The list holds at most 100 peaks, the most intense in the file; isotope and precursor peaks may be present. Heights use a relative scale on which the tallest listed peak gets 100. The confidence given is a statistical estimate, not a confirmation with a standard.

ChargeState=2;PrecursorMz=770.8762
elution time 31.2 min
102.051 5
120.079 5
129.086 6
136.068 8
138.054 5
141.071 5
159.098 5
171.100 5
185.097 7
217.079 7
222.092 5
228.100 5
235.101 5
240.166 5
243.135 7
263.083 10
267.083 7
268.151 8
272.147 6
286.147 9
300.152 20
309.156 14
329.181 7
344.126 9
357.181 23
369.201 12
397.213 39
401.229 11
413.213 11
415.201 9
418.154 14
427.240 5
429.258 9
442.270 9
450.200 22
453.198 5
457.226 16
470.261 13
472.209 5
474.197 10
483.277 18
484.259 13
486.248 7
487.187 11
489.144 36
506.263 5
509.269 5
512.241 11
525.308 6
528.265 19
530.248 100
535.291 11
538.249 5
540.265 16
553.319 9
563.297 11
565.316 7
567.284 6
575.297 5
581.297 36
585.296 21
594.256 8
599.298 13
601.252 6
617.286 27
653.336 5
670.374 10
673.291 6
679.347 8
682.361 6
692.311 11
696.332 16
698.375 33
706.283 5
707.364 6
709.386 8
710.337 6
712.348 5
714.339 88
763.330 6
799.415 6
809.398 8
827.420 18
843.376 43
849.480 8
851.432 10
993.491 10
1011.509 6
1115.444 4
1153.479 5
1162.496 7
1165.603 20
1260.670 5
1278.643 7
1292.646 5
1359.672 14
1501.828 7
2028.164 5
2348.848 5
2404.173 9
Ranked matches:
1. LDLDAGLEPSPGLED	99%
Molecular formula: C66H105N15O27
Theoretical neutral mass: 1539.7304 Da
Intensity explained: 49%
Cleavages seen: 9 of 14
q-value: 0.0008
Interpreted peaks: 263.083 = y(2), 300.152 = internal-LDA, 357.181 = internal-LDAG, 397.213 = internal-GLEP, 457.226 = b(4), 512.241 = y(5)-H2O, 528.265 = b(5), 530.248 = y(5), 567.284 = b(6)-H2O, 581.297 = internal-PSPGLE, 585.296 = b(6), 617.286 = y(6), 670.374 = a(7), 696.332 = y(7)-H2O, 698.375 = b(7), 714.339 = y(7), 799.415 = a(8), 809.398 = b(8)-H2O, 827.420 = b(8), 843.376 = y(8), 993.491 = b(10)-H2O, 1011.509 = b(10), 1165.603 = b(12), 1260.670 = b(13)-H2O, 1278.643 = b(13)

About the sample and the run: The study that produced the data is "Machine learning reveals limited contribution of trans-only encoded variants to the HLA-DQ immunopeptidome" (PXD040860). The sample was sourced from Homo sapiens. The sample: run type: fraction series; strain: IHW09075; material: HLA-homozygous B lymphoblastoid cells; medium: RPMI with 15% fetal bovine serum and sodium pyruvate; extract: HLA-DQ-bound peptides (SPVL3 antibody affinity eluate); fraction: RP-HPLC fraction 22. Data were acquired on peptides that had not been treated with a protease. Note that the instrument was TripleTOF 5600.